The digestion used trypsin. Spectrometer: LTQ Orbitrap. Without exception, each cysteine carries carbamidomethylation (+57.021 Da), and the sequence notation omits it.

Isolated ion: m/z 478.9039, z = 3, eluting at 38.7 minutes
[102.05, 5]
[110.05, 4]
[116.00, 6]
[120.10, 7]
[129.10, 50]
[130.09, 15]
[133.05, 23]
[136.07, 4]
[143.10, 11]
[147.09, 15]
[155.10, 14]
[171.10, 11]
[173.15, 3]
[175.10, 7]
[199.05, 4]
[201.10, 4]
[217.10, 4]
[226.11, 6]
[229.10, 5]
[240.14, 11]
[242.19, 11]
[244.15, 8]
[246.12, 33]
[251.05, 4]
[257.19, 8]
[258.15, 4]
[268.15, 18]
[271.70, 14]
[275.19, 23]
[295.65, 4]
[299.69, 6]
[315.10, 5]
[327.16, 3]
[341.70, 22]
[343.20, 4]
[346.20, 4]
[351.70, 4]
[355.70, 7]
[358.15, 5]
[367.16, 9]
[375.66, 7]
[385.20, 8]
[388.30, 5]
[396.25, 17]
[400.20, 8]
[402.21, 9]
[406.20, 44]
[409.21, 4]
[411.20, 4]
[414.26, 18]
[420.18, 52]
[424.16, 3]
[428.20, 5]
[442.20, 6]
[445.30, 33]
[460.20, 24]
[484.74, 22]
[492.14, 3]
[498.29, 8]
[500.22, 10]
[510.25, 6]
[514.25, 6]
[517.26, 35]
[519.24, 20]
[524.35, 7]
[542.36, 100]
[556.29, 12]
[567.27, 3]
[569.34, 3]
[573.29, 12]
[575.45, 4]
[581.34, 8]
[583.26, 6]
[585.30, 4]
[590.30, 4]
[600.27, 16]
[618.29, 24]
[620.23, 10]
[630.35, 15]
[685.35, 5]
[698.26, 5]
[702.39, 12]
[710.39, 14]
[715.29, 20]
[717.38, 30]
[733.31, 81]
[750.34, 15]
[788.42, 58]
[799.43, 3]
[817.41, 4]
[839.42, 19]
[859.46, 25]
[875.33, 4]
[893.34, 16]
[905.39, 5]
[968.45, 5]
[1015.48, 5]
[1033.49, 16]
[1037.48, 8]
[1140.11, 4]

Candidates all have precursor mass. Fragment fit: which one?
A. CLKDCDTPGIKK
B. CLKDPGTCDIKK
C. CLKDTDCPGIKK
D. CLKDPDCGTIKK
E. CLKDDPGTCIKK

Option C: CLKDTDCPGIKK. Matched b and y ions by option: 7 for A, 4 for B, 14 for C, 4 for D and 4 for E.

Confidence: 0.99
Peaks accounted for:
| m/z | ion |
|---|---|
| 129.10 | y1-H2O |
| 246.12 | a2 |
| 351.70 | y6++ |
| 358.15 | b6-H2O++ |
| 367.16 | b6++ |
| 388.30 | y3 |
| 400.20 | y7-H2O++ |
| 402.21 | b3 |
| 409.21 | y7++ |
| 445.30 | y4 |
| 460.20 | KDTD internal |
| 500.22 | b4-NH3 |
| 517.26 | y9++ |
| 542.36 | y5 |
| 600.27 | b5-H2O |
| 618.29 | b5 |
| 685.35 | y6-NH3 |
| 702.39 | y6 |
| 715.29 | b6-H2O |
| 733.31 | b6 |
| 817.41 | y7 |
| 875.33 | b7-H2O |
| 893.34 | b7 |
| 1015.48 | y9-H2O |
| 1033.49 | y9 |